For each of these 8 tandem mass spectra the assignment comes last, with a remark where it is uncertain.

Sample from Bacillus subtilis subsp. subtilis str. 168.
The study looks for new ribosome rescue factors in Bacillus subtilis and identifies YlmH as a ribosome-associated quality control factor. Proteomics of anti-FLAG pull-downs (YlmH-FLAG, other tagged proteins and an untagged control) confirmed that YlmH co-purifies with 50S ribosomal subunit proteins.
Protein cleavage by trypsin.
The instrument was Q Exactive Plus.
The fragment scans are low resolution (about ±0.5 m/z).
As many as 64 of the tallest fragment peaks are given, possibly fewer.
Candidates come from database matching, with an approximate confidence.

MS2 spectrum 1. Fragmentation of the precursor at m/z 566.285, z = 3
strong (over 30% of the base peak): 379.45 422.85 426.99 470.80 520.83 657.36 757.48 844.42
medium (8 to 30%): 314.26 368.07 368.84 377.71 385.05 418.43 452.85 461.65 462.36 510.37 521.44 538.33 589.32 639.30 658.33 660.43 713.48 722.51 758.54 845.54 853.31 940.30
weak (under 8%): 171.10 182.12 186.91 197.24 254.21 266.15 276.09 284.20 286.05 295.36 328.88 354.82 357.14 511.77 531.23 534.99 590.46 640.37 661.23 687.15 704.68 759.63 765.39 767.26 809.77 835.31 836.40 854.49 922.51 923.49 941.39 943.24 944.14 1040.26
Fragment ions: b2 254.21; y2 276.09; y5(2+) 295.36; b7(2+) 377.71; y7(2+) 379.45; b8-H2O(2+) 418.43; y8(2+) 422.85; b8(2+) 426.99; b9(2+) 470.80; b10-H2O(2+) 510.37; y10(2+) 520.83; b5-H2O 538.33; y5 589.32; y5 13C 590.46; b6-H2O 639.30; b6 657.36; b6 13C 658.33; y6 660.43; y6 13C 661.23; y14-H2O(2+) 713.48; y14(2+) 722.51; y7 757.48; y7 13C 758.54; b8-NH3 836.40; y8 844.42; y8 13C 845.54; b9-H2O 922.51
Top candidate: [Delta:H(2)C(2)]-VQSTNTPVSPAPSEEK (highly likely)

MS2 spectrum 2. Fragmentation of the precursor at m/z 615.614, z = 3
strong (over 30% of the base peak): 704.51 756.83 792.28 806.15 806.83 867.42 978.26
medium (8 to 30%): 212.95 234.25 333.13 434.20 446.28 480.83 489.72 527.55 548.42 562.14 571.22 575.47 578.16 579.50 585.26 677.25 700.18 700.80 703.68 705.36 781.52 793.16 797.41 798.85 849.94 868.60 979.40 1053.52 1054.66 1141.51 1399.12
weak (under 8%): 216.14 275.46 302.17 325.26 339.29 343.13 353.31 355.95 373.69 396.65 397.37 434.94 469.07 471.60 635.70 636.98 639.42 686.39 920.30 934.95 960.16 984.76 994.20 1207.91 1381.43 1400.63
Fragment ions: b2-H2O 212.95; y2 234.25; b3 302.17; y3 333.13; b7(2+) 396.65; y7(2+) 434.20; y4 446.28; b8-H2O(2+) 480.83; b8(2+) 489.72; y8(2+) 527.55; b9-H2O(2+) 562.14; b9(2+) 571.22; y5 575.47; b5 578.16; y9(2+) 585.26; b10(2+) 635.70; b6 677.25; y6-H2O 686.39; b11(2+) 700.18; y6 704.51; y6 13C 705.36; b12(2+) 756.83; b7 792.28; b7 13C 793.16; b13-H2O(2+) 797.41; y13-H2O(2+) 798.85; b13(2+) 806.15; b14(2+) 849.94; y7 867.42; y7 13C 868.60; b8 978.26; b8 13C 979.40; y8 1053.52; y8 13C 1054.66; b9 1141.51; b11-H2O 1381.43
Top candidate: [Acetyl]-TSAEM[Oxidation]VDWYEELVSK (highly likely)

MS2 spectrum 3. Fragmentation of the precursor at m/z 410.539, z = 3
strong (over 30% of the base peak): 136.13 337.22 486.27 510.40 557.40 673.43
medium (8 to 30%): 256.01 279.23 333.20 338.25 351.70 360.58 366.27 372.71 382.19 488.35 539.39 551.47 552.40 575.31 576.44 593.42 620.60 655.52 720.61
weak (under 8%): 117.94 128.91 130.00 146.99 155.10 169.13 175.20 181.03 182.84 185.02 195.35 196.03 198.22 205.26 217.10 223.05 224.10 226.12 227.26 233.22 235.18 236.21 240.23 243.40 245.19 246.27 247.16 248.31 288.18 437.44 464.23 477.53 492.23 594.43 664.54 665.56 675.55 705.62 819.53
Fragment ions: immonium Y 136.13; y4(2+) 256.01; b5(2+) 279.23; y5(2+) 337.22; b6-H2O(2+) 351.70; b6(2+) 360.58; y6(2+) 372.71; y7(2+) 437.44; b4 486.27; y4 510.40; b5-H2O 539.39; y9(2+) 551.47; b5 557.40; y5 673.43; b6 720.61
Top candidate: KVEEAYN[Deamidated]FTK (almost certain)

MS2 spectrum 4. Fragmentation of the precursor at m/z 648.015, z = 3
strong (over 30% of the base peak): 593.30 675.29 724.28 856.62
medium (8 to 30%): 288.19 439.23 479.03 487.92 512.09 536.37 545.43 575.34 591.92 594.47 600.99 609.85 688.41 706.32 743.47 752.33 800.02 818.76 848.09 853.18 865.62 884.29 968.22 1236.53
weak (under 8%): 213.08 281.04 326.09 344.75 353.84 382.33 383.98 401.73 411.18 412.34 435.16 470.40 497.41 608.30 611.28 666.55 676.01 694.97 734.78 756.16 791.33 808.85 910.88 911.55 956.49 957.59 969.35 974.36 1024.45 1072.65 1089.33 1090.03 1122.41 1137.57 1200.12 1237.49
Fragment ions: b2 213.08; y2 288.19; b3 326.09; y3 435.16; b4 439.23; y9(2+) 487.92; y10(2+) 545.43; y5-H2O 575.34; y5 593.30; y5 13C 594.47; y11-H2O(2+) 600.99; y11(2+) or b12-H2O(2+) 609.85; b13(2+) 675.29; y6-H2O 688.41; y6 706.32; b7 724.28; y14-H2O(2+) 743.47; y14(2+) 752.33; y15-H2O(2+) 800.02; y15(2+) 808.85; b16-H2O(2+) 818.76; b8 853.18; y16-H2O(2+) 856.62; y16(2+) 865.62; b17(2+) 884.29; y9-H2O 956.49; b9 968.22; b9 13C 969.35; y9 974.36; y10 1089.33; b11 1122.41; b12 1236.53; b12 13C 1237.49
Top candidate: VLLIDAVQ[Deamidated]DPGNLGTM[Oxidation]IR (almost certain)

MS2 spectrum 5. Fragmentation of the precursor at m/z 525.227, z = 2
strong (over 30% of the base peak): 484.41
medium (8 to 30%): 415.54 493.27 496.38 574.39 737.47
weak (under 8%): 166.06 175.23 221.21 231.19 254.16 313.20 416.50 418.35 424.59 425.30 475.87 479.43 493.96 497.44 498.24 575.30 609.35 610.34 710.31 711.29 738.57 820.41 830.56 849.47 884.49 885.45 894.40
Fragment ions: y1 175.23; b2 313.20; y3 418.35; y5 574.39; y5 13C 575.30; y6 737.47; y6 13C 738.57; y7 884.49; y7 13C 885.45
Top candidate: [Formyl]-HM[Oxidation]YGVNER (about even)

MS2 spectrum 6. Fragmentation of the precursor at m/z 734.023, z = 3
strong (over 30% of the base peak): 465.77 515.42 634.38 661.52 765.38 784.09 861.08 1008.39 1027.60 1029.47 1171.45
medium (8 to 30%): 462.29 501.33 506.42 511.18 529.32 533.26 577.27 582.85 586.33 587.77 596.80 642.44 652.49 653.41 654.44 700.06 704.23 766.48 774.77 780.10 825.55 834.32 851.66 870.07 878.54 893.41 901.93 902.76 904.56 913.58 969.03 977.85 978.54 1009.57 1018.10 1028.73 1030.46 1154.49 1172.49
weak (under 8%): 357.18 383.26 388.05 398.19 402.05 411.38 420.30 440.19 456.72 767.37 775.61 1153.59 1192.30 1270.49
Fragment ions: y3-H2O 357.18; y7(2+) 383.26; a3 388.05; b3-H2O 398.19; y4 462.29; b7(2+) 465.77; b4-H2O 511.18; b8(2+) 515.42; b4 529.32; y5 533.26; y10-H2O(2+) 577.27; y10(2+) 586.33; b9-H2O(2+) 587.77; b9(2+) 596.80; y6 634.38; b5 642.44; b16(3+) 652.49; b10(2+) 654.44; y12(2+) 700.06; y7 765.38; y7 13C 766.48; y13(2+) 780.10; b12(2+) 784.09; b13-H2O(2+) 825.55; b13(2+) 834.32; b14-H2O(2+) 861.08; b14(2+) 870.07; y8 893.41; b15-H2O(2+) 904.56; b15(2+) 913.58; b16-H2O(2+) 969.03; b16(2+) 977.85; y9 1008.39; y9 13C 1009.57; y17(2+) 1018.10; b17(2+) 1027.60; b8 1029.47; b8 13C 1030.46; y10-H2O 1153.59; y10-NH3 1154.49; y10 1171.45; y10 13C 1172.49; y11 1270.49
Top candidate: [Formyl]-HHLIIC[Carbamidomethyl]QVYDQMTASEVK (more likely than not)

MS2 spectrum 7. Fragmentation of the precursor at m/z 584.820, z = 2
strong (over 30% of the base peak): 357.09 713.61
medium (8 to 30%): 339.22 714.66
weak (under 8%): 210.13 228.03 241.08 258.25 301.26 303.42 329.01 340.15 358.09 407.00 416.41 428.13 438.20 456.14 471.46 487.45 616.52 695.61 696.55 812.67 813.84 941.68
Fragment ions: b2-H2O 210.13; b2 228.03; y2 303.42; b3-H2O 339.22; b3 357.09; b3 13C 358.09; y7(2+) 407.00; y3 416.41; a4 428.13; b4-H2O 438.20; b4 456.14; y4 487.45; y6-H2O 695.61; y6 713.61; y6 13C 714.66; y7 812.67; y7 13C 813.84; y8 941.68
Top candidate: [Formyl]-AQEVPEAIRK (highly likely)

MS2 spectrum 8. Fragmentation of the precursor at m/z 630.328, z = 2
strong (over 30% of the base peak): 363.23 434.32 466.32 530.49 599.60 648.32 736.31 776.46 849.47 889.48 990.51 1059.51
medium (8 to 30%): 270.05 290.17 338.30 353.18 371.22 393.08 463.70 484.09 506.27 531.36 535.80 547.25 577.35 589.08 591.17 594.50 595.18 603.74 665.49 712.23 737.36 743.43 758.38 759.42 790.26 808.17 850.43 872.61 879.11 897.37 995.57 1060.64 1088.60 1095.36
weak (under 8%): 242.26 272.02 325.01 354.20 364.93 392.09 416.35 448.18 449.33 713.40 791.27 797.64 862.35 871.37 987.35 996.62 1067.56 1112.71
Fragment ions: a2 242.26; b2 270.05; b3-H2O 353.18; y3 363.23; b3 371.22; y4-H2O 416.35; y4 434.32; b4-H2O 466.32; b4 484.09; y5 547.25; b5-NH3 595.18; y6 648.32; y7-H2O 758.38; y7 776.46; y8-H2O 871.37; y8 889.48; b8 897.37; y9 990.51; b10-H2O 1095.36
Top candidate: [Delta:H(2)C(2)]-DQTLQTIASEK (more likely than not)